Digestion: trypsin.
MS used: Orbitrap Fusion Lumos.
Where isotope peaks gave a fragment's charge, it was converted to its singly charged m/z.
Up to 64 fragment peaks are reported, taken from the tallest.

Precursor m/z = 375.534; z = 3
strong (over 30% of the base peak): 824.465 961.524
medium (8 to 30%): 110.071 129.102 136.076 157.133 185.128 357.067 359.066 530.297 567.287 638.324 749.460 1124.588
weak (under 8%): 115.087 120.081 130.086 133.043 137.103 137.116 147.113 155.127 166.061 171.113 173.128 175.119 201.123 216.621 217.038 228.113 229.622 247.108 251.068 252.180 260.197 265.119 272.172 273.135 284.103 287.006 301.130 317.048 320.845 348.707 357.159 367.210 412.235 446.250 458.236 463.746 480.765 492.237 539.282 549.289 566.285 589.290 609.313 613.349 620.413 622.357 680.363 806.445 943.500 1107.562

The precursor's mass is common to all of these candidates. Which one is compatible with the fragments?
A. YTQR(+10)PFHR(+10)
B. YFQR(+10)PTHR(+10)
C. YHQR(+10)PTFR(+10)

YHQR(+10)PTFR(+10), option C. The matched b and y ions number 3 for A, 2 for B and 6 for C.

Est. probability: 98%
Peak annotations: 110.071 H immonium; 120.081 F immonium; 136.076 Y immonium; 185.128 y1; 273.135 a2; 301.130 b2; 348.707 y5++; 530.297 y4; 824.465 y6; 961.524 y7; 1124.588 parent